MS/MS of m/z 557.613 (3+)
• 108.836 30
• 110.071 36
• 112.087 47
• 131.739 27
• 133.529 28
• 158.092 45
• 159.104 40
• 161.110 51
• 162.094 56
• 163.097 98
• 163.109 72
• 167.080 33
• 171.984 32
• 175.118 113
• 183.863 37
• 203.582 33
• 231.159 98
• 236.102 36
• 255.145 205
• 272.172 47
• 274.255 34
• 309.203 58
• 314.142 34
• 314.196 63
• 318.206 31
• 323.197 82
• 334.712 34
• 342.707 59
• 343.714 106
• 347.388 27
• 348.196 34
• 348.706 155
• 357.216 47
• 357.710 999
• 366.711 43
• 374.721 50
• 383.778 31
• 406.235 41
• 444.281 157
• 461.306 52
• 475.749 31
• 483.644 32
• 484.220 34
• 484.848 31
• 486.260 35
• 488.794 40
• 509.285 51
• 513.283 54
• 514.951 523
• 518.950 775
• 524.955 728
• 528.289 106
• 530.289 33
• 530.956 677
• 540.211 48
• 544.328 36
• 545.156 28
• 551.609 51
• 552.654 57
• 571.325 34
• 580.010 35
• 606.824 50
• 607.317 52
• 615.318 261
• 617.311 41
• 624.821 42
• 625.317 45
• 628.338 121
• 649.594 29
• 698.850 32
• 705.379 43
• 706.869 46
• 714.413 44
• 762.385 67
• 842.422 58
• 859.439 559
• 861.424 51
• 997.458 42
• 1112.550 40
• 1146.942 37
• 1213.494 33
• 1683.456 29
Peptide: [+304.2054]-RPSS[+79.9663]PFSGQAPR
Posterior probability: 0.75
Lower-ranked matches: [+304.2054]-RPS[+79.9663]SPFSGQAPR (confidence 0.25)
The site of the modification is ambiguous.
Precursor neutral mass: 1669.817 Da
Fragment assignments for the leading candidate:
| m/z | ion |
|---|---|
| 112.087 | immonium R-NH3 |
| 158.092 | y1-NH3 |
| 175.118 | y1 |
| 231.159 | b1++ |
| 255.145 | y2-NH3 |
| 272.172 | y2 |
| 314.196 | b3-H2O++ |
| 323.197 | b3++ |
| 357.710 | b4-H3PO4++ |
| 406.235 | b5-H3PO4++ |
| 461.306 | b1 |
| 524.955 | parent-H3PO4+++ |
| 528.289 | y5 |
| 551.609 | parent-H2O+++ |
| 615.318 | y6 |
| 714.413 | b4-H3PO4 |
| 762.385 | y7 |
| 842.422 | y8-NH3 |
| 859.439 | y8 |
| 1112.550 | y11-H3PO4 |

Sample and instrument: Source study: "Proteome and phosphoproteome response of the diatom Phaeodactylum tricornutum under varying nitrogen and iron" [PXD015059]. Taxonomy: Phaeodactylum tricornutum. The diatom Phaeodactylum tricornutum was grown under varying iron levels over a diel cycle, or under short-term nitrogen changes with different nitrogen sources. The proteome and phosphoproteome were profiled with iTRAQ labelling to find phosphorylation changes tied to nutrient status. Sample details: material: cells; fraction: fraction 2. Instrument | LTQ Orbitrap Velos.